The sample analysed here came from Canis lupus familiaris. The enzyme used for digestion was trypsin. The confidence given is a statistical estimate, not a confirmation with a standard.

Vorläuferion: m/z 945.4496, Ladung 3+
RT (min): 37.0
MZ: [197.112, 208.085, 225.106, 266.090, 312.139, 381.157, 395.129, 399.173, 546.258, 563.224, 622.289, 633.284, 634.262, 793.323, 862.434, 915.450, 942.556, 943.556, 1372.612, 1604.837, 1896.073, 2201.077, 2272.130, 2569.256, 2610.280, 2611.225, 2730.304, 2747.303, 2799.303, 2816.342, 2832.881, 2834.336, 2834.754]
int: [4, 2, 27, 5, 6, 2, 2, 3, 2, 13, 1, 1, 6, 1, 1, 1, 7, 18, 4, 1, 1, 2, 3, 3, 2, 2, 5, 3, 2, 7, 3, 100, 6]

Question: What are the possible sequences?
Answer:
  SHSSFSC(+57.02)LVTHEGSTVEKKVAPAEC(+57.02)S [0.99]

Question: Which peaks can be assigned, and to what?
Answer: 2834.34 = prec, 225.11 = b2, 563.22 = y5, 634.26 = y6, 312.14 = b3, 2730.30 = y25-17, 266.09 = y2, 1372.61 = b12, 197.11 = a2, 2272.13 = b21, 2569.26 = b24, 399.17 = b4, 2747.30 = y25, 395.13 = y3, 2201.08 = b20, 546.26 = b5, 2610.28 = y24, 381.16 = b4-18, 793.32 = b7, 622.29 = b11^2, 633.28 = b6, 915.45 = y17^2